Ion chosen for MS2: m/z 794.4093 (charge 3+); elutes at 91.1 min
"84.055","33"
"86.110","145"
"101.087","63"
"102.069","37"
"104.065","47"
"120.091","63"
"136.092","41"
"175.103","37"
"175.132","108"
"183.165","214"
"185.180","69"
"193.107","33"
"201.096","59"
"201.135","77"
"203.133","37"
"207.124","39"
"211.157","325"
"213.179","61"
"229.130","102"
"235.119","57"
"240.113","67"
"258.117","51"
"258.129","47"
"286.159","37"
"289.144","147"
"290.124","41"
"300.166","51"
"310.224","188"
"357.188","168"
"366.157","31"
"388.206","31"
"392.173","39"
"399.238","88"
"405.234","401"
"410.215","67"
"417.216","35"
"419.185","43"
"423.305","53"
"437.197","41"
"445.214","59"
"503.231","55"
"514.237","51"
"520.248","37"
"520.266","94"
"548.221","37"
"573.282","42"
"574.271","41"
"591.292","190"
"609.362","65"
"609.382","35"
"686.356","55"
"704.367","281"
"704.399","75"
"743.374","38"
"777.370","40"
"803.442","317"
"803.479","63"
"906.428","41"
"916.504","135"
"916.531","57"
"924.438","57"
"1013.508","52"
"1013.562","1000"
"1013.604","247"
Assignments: 405.23 y3+ +VMR | 520.25 y4+ +D | 591.29 y5+ +A | 704.37 y6+ +I | 803.44 y7+ +V | 916.53 y8+ +L | 1013.56 y9+ +P | 357.19 b3+ +VEQ | 777.37 b7+ | 924.44 b8+ +F | 289.14 y2-NH3+ | 388.21 y3-NH3+ | 503.23 y4-NH3+ | 573.28 y5-H2O+ | 574.27 y5-NH3+ | 686.36 y6-H2O+ | 906.43 b8-H2O+ | 445.21 internal MAEI | 609.36 internal PLVIAD
Best hit: VEQIGYSFMAEIPLVIADVMR
Est. probability: 0.99
Not ruled out: none
Mods: none | Elemental formula: C108H173N25O31S2 | Backbone bonds with an ion: 10 of 20 | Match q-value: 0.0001

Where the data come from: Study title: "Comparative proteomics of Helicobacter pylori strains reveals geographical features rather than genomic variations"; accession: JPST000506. Recorded for this sample: organism: Helicobacter pylori. Protein digestion was performed with trypsin.